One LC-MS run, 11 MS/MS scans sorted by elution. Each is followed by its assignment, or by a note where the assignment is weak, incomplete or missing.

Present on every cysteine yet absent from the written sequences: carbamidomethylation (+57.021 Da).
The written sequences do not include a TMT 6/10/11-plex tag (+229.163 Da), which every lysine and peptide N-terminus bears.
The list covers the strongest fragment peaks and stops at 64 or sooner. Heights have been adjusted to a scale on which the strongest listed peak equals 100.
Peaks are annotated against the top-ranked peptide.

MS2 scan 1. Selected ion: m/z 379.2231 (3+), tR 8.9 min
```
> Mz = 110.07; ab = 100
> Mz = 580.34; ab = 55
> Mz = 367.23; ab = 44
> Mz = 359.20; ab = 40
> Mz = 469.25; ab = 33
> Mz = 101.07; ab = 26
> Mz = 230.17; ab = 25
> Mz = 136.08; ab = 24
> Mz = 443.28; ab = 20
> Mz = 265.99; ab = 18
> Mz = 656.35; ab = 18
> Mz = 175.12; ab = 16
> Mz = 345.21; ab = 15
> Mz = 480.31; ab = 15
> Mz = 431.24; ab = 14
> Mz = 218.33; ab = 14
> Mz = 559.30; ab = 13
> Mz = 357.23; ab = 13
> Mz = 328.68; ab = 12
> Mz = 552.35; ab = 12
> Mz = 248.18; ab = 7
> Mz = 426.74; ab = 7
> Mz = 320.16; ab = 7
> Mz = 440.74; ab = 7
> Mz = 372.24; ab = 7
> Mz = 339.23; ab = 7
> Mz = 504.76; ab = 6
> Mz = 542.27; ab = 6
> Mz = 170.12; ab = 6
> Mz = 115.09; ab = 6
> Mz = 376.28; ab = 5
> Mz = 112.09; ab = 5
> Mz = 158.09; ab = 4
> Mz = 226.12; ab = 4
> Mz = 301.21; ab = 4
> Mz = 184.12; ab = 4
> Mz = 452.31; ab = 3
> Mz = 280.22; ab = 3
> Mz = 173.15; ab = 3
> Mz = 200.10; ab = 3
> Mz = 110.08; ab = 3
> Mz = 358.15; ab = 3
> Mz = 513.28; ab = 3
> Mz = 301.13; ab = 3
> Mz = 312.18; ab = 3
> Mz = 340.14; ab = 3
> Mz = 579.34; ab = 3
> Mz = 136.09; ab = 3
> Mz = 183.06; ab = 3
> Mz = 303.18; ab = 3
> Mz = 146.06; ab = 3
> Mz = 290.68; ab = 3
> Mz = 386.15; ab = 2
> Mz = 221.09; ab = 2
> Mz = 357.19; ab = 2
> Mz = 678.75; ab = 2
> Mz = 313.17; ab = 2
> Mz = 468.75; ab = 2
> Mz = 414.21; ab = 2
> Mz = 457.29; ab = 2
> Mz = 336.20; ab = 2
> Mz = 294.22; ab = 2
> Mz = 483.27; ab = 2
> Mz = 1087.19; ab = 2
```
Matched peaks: nothing assigned
Putative IDs: none found

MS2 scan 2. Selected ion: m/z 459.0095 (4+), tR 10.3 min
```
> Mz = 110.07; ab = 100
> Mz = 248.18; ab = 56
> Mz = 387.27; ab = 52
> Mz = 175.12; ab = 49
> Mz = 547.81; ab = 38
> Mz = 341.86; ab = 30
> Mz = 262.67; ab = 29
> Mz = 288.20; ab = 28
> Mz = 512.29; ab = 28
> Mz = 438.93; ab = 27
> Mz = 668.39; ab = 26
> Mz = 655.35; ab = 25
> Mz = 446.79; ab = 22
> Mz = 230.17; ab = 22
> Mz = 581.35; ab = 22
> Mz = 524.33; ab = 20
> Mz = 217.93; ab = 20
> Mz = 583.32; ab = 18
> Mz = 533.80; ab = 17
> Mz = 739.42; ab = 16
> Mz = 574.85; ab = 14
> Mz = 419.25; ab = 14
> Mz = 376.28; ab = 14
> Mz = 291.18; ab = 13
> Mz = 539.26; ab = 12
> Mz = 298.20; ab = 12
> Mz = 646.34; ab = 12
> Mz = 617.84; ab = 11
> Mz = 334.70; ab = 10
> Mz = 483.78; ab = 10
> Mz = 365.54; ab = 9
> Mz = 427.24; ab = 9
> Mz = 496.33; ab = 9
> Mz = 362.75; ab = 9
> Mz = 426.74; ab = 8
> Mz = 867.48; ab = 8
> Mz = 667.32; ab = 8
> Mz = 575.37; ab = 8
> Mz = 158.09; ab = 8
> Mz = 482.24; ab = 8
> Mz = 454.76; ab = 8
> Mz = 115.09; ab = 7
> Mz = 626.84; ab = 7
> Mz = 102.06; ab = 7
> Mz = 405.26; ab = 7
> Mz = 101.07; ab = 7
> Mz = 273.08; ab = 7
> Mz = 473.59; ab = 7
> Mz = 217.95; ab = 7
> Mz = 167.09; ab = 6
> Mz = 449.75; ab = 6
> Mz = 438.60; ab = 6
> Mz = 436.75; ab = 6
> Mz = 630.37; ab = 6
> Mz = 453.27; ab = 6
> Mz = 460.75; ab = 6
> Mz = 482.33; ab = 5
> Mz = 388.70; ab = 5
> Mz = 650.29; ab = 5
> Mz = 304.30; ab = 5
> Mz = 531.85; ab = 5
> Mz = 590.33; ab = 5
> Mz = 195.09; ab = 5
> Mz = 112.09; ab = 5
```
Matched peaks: nothing assigned
Putative IDs: unknown

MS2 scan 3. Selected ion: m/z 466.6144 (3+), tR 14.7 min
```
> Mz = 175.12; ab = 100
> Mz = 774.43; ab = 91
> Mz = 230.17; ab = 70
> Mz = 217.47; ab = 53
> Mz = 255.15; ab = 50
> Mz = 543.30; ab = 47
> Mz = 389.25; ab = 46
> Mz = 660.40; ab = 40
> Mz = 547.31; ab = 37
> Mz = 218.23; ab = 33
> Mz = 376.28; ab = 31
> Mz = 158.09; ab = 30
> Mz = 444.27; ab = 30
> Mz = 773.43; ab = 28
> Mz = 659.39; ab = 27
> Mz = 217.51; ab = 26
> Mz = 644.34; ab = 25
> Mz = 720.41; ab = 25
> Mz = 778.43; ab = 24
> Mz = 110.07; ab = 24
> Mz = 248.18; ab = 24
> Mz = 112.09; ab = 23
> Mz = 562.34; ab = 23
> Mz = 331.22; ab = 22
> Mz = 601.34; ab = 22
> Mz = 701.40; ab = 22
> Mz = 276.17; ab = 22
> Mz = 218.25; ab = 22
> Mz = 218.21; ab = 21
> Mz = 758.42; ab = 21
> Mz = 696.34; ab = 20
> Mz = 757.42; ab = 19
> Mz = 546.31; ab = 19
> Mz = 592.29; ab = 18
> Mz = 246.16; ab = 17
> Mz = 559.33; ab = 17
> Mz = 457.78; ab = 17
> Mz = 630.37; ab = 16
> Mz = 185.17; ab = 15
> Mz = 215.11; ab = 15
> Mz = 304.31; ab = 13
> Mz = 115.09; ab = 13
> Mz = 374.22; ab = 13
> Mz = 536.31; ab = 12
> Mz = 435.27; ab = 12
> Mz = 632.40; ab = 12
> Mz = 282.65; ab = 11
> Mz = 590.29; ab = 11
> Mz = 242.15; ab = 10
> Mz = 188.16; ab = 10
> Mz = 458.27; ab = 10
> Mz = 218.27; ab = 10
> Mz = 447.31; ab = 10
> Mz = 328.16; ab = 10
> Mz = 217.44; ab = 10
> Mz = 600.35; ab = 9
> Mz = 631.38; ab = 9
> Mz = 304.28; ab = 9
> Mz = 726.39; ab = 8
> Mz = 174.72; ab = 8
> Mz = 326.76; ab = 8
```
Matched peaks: nothing assigned
Putative IDs: none found

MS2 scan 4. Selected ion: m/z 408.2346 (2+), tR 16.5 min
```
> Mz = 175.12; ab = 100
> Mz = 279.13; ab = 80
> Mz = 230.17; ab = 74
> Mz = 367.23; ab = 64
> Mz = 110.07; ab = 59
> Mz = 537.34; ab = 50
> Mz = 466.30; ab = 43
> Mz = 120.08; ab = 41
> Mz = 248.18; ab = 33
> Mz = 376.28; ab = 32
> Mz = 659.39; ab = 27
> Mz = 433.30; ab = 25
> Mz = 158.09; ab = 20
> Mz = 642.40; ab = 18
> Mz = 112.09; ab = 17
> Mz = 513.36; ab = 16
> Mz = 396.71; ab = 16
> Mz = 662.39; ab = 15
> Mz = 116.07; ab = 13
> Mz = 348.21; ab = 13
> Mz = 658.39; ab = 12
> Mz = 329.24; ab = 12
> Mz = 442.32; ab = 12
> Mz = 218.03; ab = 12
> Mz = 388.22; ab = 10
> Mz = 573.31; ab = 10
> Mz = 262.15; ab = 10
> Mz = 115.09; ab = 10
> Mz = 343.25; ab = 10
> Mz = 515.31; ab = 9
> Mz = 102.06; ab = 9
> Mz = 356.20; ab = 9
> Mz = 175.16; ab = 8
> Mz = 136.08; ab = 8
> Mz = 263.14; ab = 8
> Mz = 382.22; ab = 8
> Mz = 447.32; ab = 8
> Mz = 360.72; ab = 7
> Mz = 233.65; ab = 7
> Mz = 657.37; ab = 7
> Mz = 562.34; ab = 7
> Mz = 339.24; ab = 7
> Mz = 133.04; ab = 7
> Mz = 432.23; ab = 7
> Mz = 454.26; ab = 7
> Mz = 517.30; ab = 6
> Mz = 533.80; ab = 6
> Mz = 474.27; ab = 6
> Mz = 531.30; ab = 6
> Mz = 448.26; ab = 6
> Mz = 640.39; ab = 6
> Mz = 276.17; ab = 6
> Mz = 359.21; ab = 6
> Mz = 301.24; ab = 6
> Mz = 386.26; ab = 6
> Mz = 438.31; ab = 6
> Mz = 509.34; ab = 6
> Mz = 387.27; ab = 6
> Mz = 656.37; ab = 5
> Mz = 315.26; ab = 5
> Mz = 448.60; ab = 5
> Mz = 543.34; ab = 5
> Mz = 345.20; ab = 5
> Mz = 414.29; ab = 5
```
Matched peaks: nothing assigned
Putative IDs: no peptide assigned

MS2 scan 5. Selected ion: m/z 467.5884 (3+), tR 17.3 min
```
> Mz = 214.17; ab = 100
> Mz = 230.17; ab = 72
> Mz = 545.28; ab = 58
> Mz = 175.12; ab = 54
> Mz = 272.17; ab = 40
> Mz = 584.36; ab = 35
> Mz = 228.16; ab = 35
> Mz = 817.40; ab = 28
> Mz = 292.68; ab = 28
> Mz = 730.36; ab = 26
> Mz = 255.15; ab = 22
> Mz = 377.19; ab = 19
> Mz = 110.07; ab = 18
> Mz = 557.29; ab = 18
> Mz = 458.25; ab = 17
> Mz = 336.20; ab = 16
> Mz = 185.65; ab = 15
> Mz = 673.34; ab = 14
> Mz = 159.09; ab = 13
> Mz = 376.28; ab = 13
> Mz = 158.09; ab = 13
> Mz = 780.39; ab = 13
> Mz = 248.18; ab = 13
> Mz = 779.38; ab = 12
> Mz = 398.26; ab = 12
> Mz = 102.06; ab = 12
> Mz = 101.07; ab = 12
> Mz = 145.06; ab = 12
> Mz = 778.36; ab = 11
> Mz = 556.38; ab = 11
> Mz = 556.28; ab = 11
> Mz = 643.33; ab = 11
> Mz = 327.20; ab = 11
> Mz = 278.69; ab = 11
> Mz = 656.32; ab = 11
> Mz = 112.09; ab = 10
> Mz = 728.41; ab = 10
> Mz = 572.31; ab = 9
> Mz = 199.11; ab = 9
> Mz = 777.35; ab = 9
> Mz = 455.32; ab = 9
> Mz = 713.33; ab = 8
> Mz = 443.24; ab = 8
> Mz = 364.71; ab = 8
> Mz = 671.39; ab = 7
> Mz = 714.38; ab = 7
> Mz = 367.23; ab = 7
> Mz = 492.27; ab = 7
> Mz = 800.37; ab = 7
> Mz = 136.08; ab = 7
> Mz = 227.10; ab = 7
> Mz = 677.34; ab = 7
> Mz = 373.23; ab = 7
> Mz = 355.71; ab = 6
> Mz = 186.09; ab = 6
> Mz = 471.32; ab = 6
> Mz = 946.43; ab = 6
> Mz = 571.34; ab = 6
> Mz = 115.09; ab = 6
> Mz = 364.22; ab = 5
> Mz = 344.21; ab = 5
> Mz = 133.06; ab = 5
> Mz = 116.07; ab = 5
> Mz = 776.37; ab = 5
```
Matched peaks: nothing assigned
Putative IDs: no reliable match

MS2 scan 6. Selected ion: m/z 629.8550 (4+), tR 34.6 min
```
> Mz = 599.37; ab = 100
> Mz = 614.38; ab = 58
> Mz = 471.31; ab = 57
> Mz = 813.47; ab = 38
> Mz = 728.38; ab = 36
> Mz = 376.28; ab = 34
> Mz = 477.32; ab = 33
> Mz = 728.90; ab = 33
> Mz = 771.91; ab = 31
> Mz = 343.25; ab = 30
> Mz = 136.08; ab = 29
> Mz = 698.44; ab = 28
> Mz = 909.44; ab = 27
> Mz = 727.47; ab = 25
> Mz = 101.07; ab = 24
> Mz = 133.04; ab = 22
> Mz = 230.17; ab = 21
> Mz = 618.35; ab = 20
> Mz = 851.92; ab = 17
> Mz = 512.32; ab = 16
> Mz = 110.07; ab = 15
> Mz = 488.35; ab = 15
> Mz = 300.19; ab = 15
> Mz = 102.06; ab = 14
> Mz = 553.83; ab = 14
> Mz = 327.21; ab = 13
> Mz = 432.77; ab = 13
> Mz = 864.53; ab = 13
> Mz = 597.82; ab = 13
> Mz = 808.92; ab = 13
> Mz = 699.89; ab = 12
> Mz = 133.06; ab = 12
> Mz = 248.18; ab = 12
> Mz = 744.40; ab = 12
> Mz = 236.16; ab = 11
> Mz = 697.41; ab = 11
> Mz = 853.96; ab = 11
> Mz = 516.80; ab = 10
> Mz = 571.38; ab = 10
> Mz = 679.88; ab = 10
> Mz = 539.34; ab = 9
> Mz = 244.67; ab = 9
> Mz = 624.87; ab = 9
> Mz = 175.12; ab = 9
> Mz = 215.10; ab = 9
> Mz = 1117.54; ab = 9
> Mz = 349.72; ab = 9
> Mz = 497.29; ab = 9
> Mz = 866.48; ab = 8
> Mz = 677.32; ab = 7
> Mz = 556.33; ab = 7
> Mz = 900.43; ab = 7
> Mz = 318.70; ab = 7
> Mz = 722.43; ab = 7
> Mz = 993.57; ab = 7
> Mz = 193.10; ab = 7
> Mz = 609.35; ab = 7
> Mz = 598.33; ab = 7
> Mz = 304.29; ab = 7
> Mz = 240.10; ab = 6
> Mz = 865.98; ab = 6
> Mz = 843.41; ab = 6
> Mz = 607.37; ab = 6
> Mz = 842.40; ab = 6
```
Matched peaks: immonium Q (101.07) | immonium E (102.06) | immonium H (110.07) | immonium Y (136.08) | whole tag (230.17) | y1 (376.28) | b5++ (512.32) | y2 (539.34) | b7++ (624.87) | y4 (697.41) | b11++ (853.96)
Putative IDs:
* KDHAIPQVDEDLGTYK (moderate)

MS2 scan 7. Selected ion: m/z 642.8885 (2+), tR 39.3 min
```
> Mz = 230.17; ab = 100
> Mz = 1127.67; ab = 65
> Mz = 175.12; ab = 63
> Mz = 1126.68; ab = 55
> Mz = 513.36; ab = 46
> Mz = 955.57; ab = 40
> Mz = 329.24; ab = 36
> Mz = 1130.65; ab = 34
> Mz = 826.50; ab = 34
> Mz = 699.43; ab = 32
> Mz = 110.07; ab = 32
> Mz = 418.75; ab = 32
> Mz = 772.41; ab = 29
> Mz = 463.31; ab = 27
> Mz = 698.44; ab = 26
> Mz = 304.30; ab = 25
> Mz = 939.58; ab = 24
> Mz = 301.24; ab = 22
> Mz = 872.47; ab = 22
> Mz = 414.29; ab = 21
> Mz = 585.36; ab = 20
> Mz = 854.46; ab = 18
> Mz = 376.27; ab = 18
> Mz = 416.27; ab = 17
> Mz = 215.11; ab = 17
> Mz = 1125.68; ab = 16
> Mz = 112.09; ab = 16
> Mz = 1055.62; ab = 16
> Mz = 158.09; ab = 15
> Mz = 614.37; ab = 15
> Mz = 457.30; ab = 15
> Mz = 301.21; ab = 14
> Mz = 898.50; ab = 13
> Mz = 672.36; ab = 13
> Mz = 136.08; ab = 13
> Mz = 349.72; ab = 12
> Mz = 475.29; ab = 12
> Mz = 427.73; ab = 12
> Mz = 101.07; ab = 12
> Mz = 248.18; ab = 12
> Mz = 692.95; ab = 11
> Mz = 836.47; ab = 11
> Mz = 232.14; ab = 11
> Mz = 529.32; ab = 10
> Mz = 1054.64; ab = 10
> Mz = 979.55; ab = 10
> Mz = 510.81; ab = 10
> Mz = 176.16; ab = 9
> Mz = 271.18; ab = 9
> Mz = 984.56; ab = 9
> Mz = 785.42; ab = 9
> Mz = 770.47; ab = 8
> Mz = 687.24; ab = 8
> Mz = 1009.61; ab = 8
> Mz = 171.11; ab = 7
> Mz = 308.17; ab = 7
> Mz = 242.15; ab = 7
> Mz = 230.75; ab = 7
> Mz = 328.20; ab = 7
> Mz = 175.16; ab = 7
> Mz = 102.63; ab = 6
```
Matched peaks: immonium Q (101.07) | immonium R-NH3 (112.09) | y1-NH3 (158.09) | y1 (175.12) | whole tag (230.17) | y2-NH3 (271.18) | b1 (301.21) | b2 (414.29) | y7-NH3++ (427.73) | b3 (513.36) | y6 (772.41) | y7-NH3 (854.46) | b6 (898.50) | b7-H2O (979.55) | y8 (984.56)
Putative IDs:
* ALVPCQVLR (low)

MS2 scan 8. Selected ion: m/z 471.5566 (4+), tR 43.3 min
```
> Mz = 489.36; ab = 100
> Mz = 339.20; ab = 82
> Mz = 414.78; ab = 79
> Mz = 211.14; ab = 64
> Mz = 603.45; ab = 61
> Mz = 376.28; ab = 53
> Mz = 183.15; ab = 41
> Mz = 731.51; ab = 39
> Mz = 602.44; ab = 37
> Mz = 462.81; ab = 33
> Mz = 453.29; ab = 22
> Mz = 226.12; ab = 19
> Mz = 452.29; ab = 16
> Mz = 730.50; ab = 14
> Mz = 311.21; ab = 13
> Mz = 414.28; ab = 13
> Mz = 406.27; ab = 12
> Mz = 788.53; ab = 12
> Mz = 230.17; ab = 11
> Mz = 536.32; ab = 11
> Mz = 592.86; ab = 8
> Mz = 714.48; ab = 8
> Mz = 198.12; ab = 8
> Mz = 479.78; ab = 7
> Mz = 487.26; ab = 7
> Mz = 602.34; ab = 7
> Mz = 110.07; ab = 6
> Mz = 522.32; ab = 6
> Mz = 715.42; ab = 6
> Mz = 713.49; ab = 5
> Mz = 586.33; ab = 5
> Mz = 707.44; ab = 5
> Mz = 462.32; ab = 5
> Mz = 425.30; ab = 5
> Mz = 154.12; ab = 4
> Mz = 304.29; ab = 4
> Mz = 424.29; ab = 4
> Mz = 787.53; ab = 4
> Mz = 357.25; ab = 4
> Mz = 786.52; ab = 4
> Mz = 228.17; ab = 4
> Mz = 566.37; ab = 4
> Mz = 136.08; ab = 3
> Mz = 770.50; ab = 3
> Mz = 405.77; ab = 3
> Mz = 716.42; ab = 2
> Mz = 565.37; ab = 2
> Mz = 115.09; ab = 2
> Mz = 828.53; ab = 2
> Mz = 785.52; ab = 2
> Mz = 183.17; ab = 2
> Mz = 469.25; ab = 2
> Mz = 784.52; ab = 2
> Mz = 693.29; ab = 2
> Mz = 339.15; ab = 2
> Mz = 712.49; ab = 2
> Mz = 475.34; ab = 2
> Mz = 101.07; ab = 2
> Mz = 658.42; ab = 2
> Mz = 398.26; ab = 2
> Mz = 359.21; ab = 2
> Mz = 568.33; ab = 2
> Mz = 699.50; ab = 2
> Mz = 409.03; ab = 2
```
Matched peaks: immonium H (110.07) | whole tag (230.17) | y1 (376.28) | b8++ (479.78) | y2 (489.36) | b9++ (536.32) | b10++ (592.86) | y3 (602.44) | y4 (699.50) | b5 (707.44)
Putative IDs:
* GIGIHHGGLLPILK (moderate)

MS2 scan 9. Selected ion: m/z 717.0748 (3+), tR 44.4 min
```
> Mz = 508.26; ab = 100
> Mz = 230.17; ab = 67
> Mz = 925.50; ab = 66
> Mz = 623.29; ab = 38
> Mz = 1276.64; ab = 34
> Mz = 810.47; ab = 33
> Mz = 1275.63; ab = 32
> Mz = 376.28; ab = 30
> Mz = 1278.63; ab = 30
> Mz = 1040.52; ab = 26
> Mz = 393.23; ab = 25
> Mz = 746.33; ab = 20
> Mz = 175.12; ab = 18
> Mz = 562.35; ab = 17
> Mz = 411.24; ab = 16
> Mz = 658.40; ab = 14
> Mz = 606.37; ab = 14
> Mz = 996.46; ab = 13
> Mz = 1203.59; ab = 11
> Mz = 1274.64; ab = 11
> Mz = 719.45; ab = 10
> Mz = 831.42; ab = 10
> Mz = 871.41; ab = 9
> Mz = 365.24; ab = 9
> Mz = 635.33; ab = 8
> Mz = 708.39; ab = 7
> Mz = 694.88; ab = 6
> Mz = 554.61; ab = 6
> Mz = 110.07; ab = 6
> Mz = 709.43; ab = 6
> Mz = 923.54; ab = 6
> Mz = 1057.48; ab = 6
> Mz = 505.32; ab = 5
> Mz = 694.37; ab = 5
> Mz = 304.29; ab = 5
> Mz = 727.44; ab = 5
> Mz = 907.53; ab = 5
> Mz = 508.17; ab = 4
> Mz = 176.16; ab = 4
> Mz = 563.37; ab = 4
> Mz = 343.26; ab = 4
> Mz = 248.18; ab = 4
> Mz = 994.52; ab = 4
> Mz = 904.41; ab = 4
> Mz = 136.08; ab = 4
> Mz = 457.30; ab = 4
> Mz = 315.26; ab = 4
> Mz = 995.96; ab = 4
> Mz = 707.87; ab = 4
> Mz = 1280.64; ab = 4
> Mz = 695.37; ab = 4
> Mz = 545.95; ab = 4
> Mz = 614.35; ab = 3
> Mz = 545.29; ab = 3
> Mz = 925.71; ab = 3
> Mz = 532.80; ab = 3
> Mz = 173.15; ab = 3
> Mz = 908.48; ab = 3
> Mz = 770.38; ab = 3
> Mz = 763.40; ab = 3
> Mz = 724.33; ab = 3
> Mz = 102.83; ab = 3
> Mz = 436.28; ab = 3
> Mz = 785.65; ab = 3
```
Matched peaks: nothing assigned
Putative IDs: no peptide assigned

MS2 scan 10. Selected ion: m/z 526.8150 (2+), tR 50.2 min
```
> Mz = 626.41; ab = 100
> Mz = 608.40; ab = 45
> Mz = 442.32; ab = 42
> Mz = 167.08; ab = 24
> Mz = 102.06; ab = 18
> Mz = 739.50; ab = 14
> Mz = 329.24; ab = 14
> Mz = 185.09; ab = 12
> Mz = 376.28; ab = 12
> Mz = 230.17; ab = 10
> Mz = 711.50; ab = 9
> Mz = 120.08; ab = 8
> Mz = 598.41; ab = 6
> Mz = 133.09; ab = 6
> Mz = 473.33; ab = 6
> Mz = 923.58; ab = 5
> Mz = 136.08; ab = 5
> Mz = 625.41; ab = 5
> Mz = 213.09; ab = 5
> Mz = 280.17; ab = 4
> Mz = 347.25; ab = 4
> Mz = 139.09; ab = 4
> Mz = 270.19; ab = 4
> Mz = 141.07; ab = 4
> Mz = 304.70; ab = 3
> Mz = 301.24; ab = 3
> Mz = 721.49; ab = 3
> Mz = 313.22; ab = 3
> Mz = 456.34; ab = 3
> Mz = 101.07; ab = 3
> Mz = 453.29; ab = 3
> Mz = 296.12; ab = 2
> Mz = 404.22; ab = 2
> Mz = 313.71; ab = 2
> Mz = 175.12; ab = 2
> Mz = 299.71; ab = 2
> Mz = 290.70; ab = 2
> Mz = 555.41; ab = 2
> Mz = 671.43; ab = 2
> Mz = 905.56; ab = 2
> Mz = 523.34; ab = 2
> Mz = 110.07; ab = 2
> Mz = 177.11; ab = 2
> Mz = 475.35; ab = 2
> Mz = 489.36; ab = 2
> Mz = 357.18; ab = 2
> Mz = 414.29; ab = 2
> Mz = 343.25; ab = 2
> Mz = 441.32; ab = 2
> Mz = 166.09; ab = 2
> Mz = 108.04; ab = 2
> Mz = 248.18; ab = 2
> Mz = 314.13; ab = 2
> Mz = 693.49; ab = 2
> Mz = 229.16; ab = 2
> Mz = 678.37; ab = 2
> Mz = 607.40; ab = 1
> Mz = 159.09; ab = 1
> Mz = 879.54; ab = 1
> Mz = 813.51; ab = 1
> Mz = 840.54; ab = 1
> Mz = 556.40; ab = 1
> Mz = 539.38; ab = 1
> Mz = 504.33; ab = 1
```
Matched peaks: nothing assigned
Putative IDs: unknown

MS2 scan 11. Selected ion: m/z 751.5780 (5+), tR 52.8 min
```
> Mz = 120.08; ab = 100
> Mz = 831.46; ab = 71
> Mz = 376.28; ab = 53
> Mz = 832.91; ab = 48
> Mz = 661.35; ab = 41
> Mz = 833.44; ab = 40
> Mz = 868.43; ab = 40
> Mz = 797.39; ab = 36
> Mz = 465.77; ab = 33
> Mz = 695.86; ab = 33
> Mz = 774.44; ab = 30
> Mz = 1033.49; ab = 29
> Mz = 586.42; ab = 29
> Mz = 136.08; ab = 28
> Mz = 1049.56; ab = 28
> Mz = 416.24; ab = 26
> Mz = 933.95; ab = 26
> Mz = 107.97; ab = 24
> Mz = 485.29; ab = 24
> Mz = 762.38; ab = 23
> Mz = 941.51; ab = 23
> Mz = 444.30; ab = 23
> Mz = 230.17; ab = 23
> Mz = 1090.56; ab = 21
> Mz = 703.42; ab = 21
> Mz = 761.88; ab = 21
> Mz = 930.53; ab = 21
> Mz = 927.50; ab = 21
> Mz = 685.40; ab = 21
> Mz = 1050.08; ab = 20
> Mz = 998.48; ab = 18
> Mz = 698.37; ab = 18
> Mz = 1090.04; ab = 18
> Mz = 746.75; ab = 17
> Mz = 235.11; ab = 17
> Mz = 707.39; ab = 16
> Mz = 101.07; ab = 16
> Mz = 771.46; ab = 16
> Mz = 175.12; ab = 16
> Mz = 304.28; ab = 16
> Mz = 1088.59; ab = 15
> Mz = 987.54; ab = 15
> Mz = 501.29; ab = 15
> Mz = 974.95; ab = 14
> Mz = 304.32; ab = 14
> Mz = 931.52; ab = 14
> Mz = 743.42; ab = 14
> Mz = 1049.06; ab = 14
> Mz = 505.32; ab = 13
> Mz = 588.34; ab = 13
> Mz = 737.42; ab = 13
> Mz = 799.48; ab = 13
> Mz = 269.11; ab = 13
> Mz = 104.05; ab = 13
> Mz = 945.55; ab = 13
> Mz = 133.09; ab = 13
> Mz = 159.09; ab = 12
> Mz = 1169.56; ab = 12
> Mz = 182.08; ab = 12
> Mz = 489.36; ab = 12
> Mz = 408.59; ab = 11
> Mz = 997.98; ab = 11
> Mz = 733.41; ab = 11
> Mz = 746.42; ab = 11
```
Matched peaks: immonium Q (101.07) | immonium M (104.05) | y1 (175.12) | whole tag (230.17) | b4 (661.35) | y10++ (761.88) | y10++ iso1 (762.38) | b5 (774.44) | y11++ (797.39) | b6 (831.46) | y12++ (832.91) | y13++ (868.43) | b7 (930.53) | y14++ (933.95) | y15++ (997.98) | y15++ iso1 (998.48) | y16++ (1033.49) | y17++ (1090.04)
Putative IDs:
* LSCALGVAANCASALAQMAAASCVQEEKEER (high)
Bond coverage: 13 of 30
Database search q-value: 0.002

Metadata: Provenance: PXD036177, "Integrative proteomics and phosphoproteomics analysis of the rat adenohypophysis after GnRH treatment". The sample material stems from Rattus norvegicus. Experimental condition: material: adenohypophysis; multiplexed conditions: negative control and GnRH (gonadorelin) treated. Cleaved with trypsin. Mass spectrometer: Q Exactive HF. Fragmentation method: HCD.